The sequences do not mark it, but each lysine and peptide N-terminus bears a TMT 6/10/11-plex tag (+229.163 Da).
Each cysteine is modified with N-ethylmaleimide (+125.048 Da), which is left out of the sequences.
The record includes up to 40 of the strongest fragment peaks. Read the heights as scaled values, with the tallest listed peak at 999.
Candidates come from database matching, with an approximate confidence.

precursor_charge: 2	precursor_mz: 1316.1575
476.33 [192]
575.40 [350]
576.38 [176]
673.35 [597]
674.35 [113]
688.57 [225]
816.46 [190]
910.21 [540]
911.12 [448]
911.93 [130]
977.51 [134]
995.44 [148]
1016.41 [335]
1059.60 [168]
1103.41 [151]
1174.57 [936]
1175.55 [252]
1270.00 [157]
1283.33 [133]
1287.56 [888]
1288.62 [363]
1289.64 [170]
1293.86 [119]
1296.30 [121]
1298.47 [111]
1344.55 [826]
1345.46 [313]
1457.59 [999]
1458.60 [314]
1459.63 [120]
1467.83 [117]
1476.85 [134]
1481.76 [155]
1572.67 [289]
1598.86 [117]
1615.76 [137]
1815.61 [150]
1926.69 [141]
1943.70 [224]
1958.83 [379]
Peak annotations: 673.35 y5; 1016.41 y8 +PMD; 1103.41 y9 +S; 1287.56 y11 +PS; 1344.55 y12 +G; 1457.59 y13 +L; 1572.67 y14 +D; 1815.61 y16 +NE; 1943.70 y17 +Q; 476.33 b2 +FV; 575.40 b3 +V; 688.57 b4 +I; 816.46 b5 +Q; 1059.60 b7 +NE; 1174.57 b8 +D; 1615.76 b13; 1958.83 b16 +PMD; 1926.69 y17-NH3; 1598.86 b13-NH3; 576.38 b3 isotope; 674.35 y5 isotope; 1175.55 b8 isotope; 1288.62 y11 isotope; 1345.46 y12 isotope; 1458.60 y13 isotope
Match: FVVIQNEDLGPSSPMDSTFYR 0.99
Modifications: only the fixed ones
Monoisotopic mass: 2630.2889 Da
Precursor mass error: +4.4 ppm
Share of listed intensity explained: 76%
Backbone bonds with an ion: 11 of 20
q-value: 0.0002
Protein's organism: Mus musculus
Neutral mass: 2630.300 Da
Residues the ladder does not order: F1-V2, N6-E7, P11-S12, P14-D16, S17-R21

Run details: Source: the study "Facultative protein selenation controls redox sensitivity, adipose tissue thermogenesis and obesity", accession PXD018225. The sample was prepared from Mus musculus. Digestion: trypsin. Instrument used: LTQ Orbitrap Velos. Fragmentation used: CID. Fragment tolerance: 0.5 m/z.